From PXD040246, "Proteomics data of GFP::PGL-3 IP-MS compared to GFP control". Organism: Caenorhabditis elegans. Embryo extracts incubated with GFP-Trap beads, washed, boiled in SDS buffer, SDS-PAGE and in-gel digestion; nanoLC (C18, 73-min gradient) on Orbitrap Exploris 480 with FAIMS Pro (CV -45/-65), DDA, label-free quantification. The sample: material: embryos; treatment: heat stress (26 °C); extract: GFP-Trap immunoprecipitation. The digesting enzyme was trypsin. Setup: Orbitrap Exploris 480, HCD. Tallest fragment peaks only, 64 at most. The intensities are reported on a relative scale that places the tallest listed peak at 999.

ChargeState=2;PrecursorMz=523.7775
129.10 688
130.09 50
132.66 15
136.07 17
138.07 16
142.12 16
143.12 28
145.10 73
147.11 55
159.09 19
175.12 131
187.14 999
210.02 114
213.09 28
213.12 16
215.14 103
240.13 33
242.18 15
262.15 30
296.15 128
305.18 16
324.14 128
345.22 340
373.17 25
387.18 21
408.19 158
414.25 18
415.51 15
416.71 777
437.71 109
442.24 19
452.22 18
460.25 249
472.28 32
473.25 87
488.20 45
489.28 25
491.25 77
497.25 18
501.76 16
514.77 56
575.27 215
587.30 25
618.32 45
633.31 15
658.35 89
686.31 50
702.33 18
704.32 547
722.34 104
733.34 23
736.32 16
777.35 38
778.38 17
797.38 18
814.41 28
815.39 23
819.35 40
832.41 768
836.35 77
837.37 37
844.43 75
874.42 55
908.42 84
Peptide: TIKEDN(+0.98)GIR 0.99
Monoisotopic mass: 1045.5404 Da
Mass error: +0.1 ppm
Intensity explained: 64%
Cleavages seen: 7 of 8
Observed mass: 1045.540 Da
Order not shown by the fragments: G7-I8
Peak labels: y1 = 175.12 | a2 = 187.14 | b2 = 215.14 | internal IK = 242.18 | y3 = 345.22 | internal KED = 373.17 | y7-17(2+) = 408.19 | y7(2+) = 416.71 | y4 = 460.25 | b4 = 472.28 | y8(2+) = 473.25 | internal KEDN(+0.98) = 488.20 | precursor-18(2+) = 514.77 | y5 = 575.27 | b5 = 587.30 | y6-18 = 686.31 | b6 = 702.33 | y6 = 704.32 | y7-17 = 815.39 | y7 = 832.41